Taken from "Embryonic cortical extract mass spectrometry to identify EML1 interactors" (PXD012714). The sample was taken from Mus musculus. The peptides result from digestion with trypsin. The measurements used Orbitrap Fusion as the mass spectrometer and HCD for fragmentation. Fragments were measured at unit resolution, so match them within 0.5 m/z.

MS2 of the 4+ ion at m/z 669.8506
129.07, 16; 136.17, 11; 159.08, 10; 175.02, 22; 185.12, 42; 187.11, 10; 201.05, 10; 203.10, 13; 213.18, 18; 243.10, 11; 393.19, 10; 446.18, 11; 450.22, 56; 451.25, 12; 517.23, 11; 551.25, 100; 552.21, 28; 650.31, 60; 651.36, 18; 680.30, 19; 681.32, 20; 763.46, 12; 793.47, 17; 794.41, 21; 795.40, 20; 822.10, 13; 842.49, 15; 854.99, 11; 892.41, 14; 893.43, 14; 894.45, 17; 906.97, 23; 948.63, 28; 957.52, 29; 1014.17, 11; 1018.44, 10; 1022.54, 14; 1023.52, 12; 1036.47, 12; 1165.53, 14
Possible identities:
#1 IVDGSRFNEFKALYGDTLVTGFAR (prob. 99%)
Elemental formula: C122H186N32O36 | Mass error: +0.9 ppm | Backbone bonds with an ion: 12 of 23 | Source protein: Methylcrotonoyl-CoA carboxylase beta chain, mitochondrial (Mccc2, Q3ULD5) | Location: 338-361 | Taxon: Mus musculus | Order not fixed by the main ion series: I1-V2, D3-N8, K11-Y14, G15-D16, F22-A23
Assignments: {"y1+": 175.02, "y3+": 393.19, "y4+": 450.22, "y5+": 551.25, "y6+": 650.31, "y7+": 763.46, "y10+": 1036.47, "y16++": 894.45, "b2+": 213.18, "b9+": 1018.44, "b10+": 1165.53, "b16++": 906.97, "b17++": 957.52, "b18++": 1014.17, "b17-H2O++": 948.63, "a2+": 185.12, "imm. Y": 136.17, "y4+ iso1": 451.25, "y5+ iso1": 552.21, "y6+ iso1": 651.36}